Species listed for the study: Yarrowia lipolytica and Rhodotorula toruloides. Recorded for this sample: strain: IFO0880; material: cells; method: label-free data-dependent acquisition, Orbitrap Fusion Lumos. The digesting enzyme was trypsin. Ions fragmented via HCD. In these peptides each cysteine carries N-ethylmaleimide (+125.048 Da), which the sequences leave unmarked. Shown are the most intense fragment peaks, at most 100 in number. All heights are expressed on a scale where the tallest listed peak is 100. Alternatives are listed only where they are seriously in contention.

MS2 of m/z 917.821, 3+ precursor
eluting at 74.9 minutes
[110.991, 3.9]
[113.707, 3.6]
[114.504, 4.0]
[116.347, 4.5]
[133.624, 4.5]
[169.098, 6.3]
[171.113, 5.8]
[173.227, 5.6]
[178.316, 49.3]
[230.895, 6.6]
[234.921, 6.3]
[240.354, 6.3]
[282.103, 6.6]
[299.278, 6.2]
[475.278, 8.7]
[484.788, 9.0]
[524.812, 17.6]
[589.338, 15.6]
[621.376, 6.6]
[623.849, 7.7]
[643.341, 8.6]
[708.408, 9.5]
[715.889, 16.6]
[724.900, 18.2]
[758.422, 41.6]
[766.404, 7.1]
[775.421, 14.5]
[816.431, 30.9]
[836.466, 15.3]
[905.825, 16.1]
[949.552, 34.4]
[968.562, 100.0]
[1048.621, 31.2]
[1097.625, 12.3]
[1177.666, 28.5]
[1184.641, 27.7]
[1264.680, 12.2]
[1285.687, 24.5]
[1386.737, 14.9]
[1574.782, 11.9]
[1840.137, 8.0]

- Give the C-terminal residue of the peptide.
  The residue is lysine (K).

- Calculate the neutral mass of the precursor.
  Mass (neutral) 2750.441 Da, computed as (m/z − 1.00728) × 3.

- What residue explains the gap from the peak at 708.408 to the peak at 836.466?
  A residue mass of 128.059, that of glutamine (Q), matches the observed gap of 128.058.

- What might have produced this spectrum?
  {"AVISHLSQLVESTTTSEPLPTYLHK": 0.99}

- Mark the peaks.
  758.422,y6
968.562,y8
484.788,y8^2+
1184.641,y10
1285.687,y11
643.341,y11^2+
1386.737,y12
171.113,b2
621.376,b6
708.408,b7
836.466,b8
949.552,b9
475.278,b9^2+
1048.621,b10
524.812,b10^2+
1177.666,b11
589.338,b11^2+
1264.680,b12
623.849,b12-18^2+
724.900,b14-18^2+
775.421,b15-18^2+

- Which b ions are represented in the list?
  b2, b6, b7, b8, b9, b10, b11 and b12.

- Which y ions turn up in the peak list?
  y6, y8, y10, y11 and y12.

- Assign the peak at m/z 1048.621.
  m/z 1048.621 is identified as b10, representing the first 10 residues (AVISHLSQLV), charge 1+.

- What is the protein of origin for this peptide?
  FGENESH: predicted gene_2.590 protein (FGENESH: predicted gene_2.590, A0A0K3CAJ0, Rhodotorula toruloides), residues 632 to 656; the same sequence is also encoded elsewhere (other genes: 1).